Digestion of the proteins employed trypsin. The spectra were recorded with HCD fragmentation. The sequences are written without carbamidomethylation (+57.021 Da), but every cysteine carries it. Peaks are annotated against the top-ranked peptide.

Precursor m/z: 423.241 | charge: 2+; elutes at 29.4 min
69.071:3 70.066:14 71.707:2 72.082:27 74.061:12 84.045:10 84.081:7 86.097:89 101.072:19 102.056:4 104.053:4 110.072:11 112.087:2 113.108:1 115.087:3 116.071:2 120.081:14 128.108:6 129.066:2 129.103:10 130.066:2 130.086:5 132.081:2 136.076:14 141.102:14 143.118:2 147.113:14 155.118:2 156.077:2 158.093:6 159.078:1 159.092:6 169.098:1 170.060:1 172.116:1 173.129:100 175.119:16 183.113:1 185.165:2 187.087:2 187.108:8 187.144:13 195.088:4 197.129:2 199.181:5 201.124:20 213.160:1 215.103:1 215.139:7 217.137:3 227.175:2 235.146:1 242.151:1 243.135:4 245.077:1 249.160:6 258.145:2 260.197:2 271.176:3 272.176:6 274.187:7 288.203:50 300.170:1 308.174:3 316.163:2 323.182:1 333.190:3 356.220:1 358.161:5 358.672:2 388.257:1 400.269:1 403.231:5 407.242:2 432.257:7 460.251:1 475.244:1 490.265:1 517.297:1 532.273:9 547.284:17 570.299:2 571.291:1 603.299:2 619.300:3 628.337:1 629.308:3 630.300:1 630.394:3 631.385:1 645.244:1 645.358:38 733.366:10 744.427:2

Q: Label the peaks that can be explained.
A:
  175.12 y1
  288.20 y2
  403.23 y3
  532.27 y4
  645.36 y5
  323.18 y5(2+)
  744.43 y6
  201.12 b2
  158.09 y1-NH3
  271.18 y2-NH3
  628.34 y5-NH3
  183.11 b2-H2O
  74.06 a1
  173.13 a2
  185.17 int VL-CO
  213.16 int VL
  215.14 int LE-CO
  243.14 int LE
  245.08 int ED
  358.16 int LED
  72.08 V immonium
  84.05 E-H2O immonium
  86.10 L/I immonium
  102.06 E immonium
  112.09 R-NH3 immonium

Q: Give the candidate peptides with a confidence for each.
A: TVLEDIR
ID confidence: near certain

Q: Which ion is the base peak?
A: Assignment for m/z 173.129: a2, i.e. the first 2 residues (TV), charge 1+, minus CO.

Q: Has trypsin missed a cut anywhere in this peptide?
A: Missed cleavages: none.

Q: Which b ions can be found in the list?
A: b2.